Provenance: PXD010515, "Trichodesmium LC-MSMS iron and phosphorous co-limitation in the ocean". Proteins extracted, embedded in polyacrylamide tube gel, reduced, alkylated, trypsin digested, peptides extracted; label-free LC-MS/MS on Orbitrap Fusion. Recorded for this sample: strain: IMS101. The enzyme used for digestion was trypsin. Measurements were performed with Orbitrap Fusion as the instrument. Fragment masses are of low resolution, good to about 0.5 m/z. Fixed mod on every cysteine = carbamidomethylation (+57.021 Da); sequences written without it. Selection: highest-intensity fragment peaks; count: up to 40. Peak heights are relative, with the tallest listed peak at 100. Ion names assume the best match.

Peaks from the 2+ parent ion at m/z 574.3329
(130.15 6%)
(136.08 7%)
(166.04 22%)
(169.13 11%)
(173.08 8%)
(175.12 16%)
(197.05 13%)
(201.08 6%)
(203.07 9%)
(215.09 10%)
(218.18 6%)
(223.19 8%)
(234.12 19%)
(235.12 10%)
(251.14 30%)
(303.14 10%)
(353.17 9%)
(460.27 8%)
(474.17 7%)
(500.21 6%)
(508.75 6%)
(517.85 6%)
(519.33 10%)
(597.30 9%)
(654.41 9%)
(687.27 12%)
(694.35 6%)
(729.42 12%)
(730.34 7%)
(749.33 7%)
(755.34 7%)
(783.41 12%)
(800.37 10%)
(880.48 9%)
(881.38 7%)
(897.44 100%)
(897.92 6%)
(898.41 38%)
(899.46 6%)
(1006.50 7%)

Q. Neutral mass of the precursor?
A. Applying (m/z − 1.00728) × 2 yields 1146.651 Da.

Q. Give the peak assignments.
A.
175.12	y1 +R
687.27	y6
800.37	y7 +L
897.44	y8 +P
517.85	y9++ +H
251.14	b2 +IH
783.41	y7-NH3
880.48	y8-NH3
508.75	y9-H2O++
223.19	a2

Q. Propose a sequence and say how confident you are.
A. IHPLNGLIDR
Probability correct: 99%
Next best: none found

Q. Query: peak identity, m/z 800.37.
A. mz=800.37; ion=y7; description=the last 7 residues (LNGLIDR), charge 1+

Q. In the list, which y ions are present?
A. y1, y6, y7, y8 and y9.

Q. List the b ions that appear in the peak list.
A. b2.

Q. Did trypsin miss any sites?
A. None present.